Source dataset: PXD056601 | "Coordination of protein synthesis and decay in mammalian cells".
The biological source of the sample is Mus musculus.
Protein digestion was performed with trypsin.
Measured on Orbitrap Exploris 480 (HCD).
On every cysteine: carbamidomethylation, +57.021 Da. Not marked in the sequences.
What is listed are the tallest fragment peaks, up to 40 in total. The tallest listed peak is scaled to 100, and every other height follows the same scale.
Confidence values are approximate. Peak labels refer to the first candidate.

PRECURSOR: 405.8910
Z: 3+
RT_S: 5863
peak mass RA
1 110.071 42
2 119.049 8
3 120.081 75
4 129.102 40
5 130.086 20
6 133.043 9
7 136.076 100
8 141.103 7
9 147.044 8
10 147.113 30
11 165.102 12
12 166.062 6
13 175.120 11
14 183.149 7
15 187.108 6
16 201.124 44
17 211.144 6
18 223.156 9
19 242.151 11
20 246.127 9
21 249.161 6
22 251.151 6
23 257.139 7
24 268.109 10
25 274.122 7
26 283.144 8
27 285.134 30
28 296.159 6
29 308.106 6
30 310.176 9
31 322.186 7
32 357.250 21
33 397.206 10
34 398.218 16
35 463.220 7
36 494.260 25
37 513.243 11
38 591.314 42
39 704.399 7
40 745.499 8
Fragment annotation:
120.08  imm F
129.10  y1-H2O
130.09  y1-NH3
133.04  imm C(cam)
136.08  imm Y
147.11  y1
283.14  a2
357.25  y3
745.50  y6
Shortlist:
#1 YFCLFKPLK	0.90
Precursor error: -0.8 ppm
Matched intensity: 44%
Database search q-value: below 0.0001
From protein: DnaJ homolog subfamily C member 16 (Dnajc16, Q80TN4)
Position in protein: 705-713
Probable co-eluting peptide: DLFHIPPSYK (3+), giving y2 310.18, y3 397.21, y4 494.26, b4 513.24, y5 591.31, y6 704.40